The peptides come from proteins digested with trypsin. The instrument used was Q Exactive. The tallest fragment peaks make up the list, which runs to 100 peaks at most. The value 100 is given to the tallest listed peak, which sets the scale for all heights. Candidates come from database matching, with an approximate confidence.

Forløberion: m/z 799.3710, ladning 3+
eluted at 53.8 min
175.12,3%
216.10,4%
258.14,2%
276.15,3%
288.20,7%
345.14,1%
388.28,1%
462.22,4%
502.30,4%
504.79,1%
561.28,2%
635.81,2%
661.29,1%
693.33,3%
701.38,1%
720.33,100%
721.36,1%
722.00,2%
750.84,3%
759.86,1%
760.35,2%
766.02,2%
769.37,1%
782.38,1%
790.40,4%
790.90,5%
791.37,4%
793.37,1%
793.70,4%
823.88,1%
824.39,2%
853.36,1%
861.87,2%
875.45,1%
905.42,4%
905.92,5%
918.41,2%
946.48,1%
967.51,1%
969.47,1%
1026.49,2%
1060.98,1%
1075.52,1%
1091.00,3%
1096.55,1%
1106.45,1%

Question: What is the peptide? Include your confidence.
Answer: TNENKYQGRDDEASNLVGEEK (near certain)

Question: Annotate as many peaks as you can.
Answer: 216.10 (b2) | 258.14 (y2-H2O) | 276.15 (y2) | 345.14 (b3) | 462.22 (y4) | 561.28 (y5) | 661.29 (b11++) | 759.86 (y14++) | 760.35 (y14++ iso1) | 793.37 (parent-H2O+++) | 793.70 (parent-NH3+++) | 823.88 (y15++) | 824.39 (y15++ iso1) | 853.36 (b15-NH3++) | 861.87 (b15++) | 875.45 (y8) | 905.42 (y16++) | 905.92 (y16++ iso1) | 918.41 (b16++) | 946.48 (y9) | 969.47 (y17++) | 1026.49 (y18++) | 1060.98 (b19++) | 1075.52 (y10) | 1091.00 (y19++)

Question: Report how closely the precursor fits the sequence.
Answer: With a calculated m/z of 799.3702, the error comes to +1.0 ppm.

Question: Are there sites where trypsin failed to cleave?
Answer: 2 altogether: after K5 and R9.